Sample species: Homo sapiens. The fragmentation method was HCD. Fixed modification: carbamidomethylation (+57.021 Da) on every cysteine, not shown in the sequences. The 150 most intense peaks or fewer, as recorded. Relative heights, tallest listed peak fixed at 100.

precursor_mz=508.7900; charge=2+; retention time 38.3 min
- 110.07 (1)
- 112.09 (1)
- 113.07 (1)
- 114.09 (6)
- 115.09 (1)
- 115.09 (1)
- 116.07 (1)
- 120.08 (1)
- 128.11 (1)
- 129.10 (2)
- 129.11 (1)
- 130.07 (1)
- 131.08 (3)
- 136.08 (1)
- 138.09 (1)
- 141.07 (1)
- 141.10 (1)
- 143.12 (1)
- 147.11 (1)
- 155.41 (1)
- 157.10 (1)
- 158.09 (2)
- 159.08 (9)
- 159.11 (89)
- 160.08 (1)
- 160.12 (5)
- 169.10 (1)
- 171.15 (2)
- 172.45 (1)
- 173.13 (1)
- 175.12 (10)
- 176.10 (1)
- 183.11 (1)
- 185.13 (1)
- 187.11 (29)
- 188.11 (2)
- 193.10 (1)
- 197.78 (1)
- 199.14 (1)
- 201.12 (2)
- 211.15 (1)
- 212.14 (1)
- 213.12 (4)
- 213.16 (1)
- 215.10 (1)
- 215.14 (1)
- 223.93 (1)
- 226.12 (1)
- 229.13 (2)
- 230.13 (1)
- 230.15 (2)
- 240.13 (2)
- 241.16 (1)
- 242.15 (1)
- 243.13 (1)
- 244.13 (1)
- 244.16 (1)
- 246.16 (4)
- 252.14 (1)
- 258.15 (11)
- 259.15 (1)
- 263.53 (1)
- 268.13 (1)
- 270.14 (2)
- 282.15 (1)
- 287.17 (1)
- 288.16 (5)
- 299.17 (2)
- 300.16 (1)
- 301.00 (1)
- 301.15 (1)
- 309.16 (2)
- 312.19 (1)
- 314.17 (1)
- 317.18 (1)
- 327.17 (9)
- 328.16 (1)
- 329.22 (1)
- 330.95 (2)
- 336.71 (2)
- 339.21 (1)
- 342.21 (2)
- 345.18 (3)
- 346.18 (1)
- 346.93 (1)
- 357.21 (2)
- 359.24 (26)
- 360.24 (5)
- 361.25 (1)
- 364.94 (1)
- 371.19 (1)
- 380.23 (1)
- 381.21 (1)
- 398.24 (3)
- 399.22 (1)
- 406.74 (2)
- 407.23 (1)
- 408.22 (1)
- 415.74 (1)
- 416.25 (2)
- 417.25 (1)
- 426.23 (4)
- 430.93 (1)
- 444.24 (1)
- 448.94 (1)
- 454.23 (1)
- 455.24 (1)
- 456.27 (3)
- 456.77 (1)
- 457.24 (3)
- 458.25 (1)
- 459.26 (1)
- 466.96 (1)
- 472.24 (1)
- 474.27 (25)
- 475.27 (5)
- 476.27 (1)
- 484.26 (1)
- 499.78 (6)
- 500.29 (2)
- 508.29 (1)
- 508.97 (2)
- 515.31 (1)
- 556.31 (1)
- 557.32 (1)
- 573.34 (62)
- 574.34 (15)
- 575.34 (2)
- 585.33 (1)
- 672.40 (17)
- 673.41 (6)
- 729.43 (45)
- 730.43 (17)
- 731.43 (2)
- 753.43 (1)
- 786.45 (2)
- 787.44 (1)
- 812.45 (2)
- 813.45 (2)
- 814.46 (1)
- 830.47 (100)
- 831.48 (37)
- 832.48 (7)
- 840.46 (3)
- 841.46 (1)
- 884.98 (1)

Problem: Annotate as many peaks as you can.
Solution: 830.47 = y8, 159.11 = a2, 573.34 = y5, 729.43 = y7, 831.48 = y8 isotope, 187.11 = b2, 359.24 = y3, 474.27 = y4, 672.40 = y6, 730.43 = y7 isotope, 574.34 = y5 isotope, 258.15 = internal VTG, 175.12 = y1, 327.17 = b4-H2O, 159.08 = internal TG, 832.48 = y8 2nd isotope, 499.78 = precursor-H2O++, 673.41 = y6 isotope, 160.12 = a2 isotope, 288.16 = b3, 475.27 = y4 isotope, 360.24 = y3 isotope, 246.16 = y2, 426.23 = b5-H2O, 345.18 = b4, 131.08 = internal TG-CO, 456.27 = y9-H2O++, 457.24 = y4-NH3, 129.10 = internal GV-CO, 731.43 = y7 2nd isotope, 416.25 = a5, 229.13 = y2-NH3, 201.12 = internal VT, 500.29 = precursor-H2O++ isotope, 188.11 = b2 isotope, 406.74 = y8-H2O++, 158.09 = y1-NH3, 342.21 = y3-NH3, 357.21 = internal VTGV, 240.13 = internal VTG-H2O, 575.34 = y5 2nd isotope, 171.15 = internal VV-CO, 336.71 = y6++, 270.14 = b3-H2O, 415.74 = y8++, 444.24 = b5, 556.31 = y5-NH3, 157.10 = internal GV, 199.14 = internal VV, 399.22 = internal VN(+0.98)IA, 456.77 = y9-H2O++ isotope, 215.10 = internal VN(+0.98), 300.16 = internal N(+0.98)IA, 314.17 = internal VVN(+0.98), 259.15 = internal VTG isotope, 371.19 = internal GVVN(+0.98), 112.09 = immonium R-NH3, 141.07 = internal TG-H2O, 407.23 = y8-H2O++ isotope, 185.13 = internal IA, 173.13 = internal VT-CO, 476.27 = y4 2nd isotope, 346.18 = b4 isotope, 317.18 = a4, 169.10 = b2-H2O, 287.17 = y5++, 417.25 = a5 isotope, 361.25 = y3 2nd isotope, 183.11 = internal VT-H2O, 160.08 = internal TG isotope

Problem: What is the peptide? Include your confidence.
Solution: SVTGVVN(+0.98)IAR
Certainty: 0.99

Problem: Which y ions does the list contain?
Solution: y1, y2, y3, y4, y5, y6, y7 and y8.

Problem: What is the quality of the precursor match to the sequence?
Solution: Theoretical m/z = 508.7904, thus error = -0.7 ppm.

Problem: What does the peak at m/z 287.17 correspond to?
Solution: The signal at m/z 287.17 is annotated y5++: the last 5 residues (VNIAR), charge 2+.